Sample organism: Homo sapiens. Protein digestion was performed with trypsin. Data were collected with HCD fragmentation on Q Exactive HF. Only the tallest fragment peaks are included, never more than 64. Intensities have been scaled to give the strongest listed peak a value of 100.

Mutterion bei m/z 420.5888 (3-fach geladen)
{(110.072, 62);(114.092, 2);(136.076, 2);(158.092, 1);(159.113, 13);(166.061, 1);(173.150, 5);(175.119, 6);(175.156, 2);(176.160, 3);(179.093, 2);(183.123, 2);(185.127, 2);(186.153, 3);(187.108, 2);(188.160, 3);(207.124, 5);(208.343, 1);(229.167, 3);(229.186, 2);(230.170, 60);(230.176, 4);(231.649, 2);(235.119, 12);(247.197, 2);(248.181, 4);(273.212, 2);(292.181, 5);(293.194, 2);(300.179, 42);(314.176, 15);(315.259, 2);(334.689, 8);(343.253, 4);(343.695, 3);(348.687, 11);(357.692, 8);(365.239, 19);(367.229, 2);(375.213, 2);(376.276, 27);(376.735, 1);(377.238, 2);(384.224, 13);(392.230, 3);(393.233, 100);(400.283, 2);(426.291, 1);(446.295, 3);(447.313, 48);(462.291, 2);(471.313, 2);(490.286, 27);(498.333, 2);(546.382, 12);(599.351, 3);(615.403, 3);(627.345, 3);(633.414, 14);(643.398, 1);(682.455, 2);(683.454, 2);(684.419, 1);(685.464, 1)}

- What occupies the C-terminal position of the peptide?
  K = lysine.

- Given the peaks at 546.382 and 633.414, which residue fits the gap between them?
  Gap of 87.032 observed, consistent with residue mass 87.032 for serine (S).

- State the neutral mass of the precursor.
  1258.745 Da, obtained as 3 × (m/z − 1.00728).

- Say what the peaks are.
  y1 +K[+229.1629]	376.276
y2 +A	447.313
y3 +V	546.382
y4 +S	633.414
b1 +[+229.1629]-Y	393.233
b2 +P	490.286
b3 +H	627.345
b3^2+	314.176
b4^2+ +S	357.692
y4-H2O	615.403
y5-H2O^2+	376.735
b4-H2O^2+	348.687
a1	365.239
a2	462.291
a3	599.351
int(SV-CO)	159.113
int(SV)	187.108
int(PH-CO)	207.124
int(PH)	235.119
H immonium	110.072
Y immonium	136.076
whole tag	230.170

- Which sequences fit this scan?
  [+229.1629]-YPHSVAK[+229.1629] 99%